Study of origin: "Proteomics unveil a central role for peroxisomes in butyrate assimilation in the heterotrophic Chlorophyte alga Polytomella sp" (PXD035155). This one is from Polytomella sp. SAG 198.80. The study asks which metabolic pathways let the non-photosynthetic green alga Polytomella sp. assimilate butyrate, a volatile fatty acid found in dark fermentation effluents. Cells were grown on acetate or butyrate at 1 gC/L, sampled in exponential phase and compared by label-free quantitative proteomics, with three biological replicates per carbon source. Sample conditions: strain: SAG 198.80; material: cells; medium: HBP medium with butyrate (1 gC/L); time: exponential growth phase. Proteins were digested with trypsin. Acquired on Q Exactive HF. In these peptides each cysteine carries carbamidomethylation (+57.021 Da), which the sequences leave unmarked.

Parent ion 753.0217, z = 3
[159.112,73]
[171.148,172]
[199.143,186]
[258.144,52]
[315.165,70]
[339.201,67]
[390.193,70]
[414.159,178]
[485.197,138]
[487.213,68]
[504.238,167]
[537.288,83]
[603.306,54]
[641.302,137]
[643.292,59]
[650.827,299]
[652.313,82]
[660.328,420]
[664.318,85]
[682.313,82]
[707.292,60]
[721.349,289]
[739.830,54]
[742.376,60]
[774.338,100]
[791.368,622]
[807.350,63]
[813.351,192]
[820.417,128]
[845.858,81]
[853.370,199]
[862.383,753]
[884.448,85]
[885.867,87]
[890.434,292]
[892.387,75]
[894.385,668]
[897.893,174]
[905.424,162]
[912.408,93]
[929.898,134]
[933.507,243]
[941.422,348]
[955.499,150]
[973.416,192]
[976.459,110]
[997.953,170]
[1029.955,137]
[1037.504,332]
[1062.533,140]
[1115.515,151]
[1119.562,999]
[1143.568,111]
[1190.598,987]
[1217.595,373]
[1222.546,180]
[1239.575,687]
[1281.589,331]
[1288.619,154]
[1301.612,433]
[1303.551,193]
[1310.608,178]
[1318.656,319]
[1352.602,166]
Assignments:
a2	171.15
b2	199.14
y2-H2O	258.14
y3	390.19
y4-NH3	487.21
y4	504.24
y5	603.31
y11++	641.30
y6	660.33
y7-NH3	774.34
y7	791.37
y15++	845.86
y16-CH4SO++	862.38
y16-NH3++	885.87
y8	890.43
y16++	894.39
b9	905.42
y17++	929.90
y18-CH4SO++	941.42
y18++	973.42
b10	976.46
y19++	1029.96
y9	1037.50
y11-CH4SO	1217.60
y11	1281.59
Call: VVISAPSNDAPM[+15.9949]FVMGVNNEK with a sodium ion in place of a proton (+21.982 Da); the site is not settled
Certainty: fairly confident
Neutral mass: 2256.043 Da